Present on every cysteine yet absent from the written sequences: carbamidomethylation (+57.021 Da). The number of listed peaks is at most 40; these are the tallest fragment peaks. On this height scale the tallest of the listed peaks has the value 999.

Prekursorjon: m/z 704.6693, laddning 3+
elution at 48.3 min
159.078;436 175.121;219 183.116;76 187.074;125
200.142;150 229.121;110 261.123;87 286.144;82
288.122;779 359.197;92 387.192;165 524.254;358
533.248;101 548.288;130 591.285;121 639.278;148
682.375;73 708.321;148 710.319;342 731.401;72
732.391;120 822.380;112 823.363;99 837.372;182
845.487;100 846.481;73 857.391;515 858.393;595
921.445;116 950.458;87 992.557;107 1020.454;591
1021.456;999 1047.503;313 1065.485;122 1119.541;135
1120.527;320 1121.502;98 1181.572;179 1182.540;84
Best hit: DAFSQHHLEPLECPFER 0.99
Calculated monoisotopic mass: 2110.9531 Da
Precursor error: +15.6 ppm
Share of listed intensity explained: 28%
Cleavages seen: 8 of 16
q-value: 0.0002
From protein: Paired box protein Pax-8 (PAX8, Q06710)
Order not fixed by the main ion series: D1-A2, F3-H7, L8-E9, P14-E16
What each peak is: 159.078 = a2+, 175.121 = y1+, 187.074 = b2+, 524.254 = y8++, 533.248 = b9++, 548.288 = y4+, 708.321 = y5+, 822.380 = b14-H2O++, 823.363 = b7+, 837.372 = y6+, 950.458 = y7+, 1047.503 = y8+, 1065.485 = b9+

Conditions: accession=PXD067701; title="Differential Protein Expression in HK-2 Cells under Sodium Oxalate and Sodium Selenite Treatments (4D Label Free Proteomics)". Sample from Homo sapiens. The sample: strain: HK-2; material: cells. Protease used: trypsin. MS2 spectra: HCD, acquired on Q Exactive.